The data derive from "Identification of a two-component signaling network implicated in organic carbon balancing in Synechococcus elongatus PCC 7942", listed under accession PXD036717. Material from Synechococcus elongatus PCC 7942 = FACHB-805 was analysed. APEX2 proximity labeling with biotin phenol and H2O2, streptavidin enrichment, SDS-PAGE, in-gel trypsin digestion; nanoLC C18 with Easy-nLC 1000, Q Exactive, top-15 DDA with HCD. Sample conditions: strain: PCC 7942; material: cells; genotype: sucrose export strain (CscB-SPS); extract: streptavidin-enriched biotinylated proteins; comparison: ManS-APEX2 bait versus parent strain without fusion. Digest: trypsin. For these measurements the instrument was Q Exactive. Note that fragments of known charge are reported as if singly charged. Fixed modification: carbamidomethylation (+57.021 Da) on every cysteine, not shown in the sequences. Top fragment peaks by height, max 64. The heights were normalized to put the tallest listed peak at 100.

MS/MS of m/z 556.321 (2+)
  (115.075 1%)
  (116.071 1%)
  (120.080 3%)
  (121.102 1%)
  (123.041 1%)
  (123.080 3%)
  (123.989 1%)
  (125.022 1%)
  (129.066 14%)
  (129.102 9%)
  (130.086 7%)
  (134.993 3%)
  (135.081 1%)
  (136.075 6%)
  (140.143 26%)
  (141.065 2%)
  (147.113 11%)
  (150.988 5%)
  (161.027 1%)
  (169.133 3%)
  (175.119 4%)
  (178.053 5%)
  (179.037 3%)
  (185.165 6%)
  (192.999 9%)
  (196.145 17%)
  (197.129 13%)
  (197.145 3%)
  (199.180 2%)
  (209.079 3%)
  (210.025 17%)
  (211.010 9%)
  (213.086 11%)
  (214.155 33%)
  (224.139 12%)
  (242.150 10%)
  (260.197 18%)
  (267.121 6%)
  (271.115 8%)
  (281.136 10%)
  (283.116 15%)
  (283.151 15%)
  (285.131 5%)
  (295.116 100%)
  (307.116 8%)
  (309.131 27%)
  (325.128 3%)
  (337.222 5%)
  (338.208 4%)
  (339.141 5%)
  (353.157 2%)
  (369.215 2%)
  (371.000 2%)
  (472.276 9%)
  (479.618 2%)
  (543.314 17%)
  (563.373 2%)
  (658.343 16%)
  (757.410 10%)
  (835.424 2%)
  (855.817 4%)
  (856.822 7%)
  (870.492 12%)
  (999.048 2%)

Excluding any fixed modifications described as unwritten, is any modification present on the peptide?
No reportable modification.

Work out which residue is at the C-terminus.
Lysine (K)

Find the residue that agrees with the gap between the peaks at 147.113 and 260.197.
gap=113.084; residue=leucine or isoleucine (L/I); residue mass=113.084

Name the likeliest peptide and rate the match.
QIIVDAPDIK
Chance of being right: 99%

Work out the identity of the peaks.
147.113 y1, 260.197 y2, 472.276 y4, 543.314 y5, 658.343 y6, 757.410 y7, 870.492 y8, 242.150 b2, 129.102 y1-H2O, 130.086 y1-NH3, 224.139 b2-H2O, 337.222 b3-H2O, 338.208 b3-NH3, 835.424 b8-NH3, 214.155 a2

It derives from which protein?
ATP-dependent zinc metalloprotease FtsH (ftsH, Q31PP7), residues 338 to 347.

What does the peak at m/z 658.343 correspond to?
m/z 658.343: y6, the last 6 residues (DAPDIK), charge 1+.

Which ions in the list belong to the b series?
b2.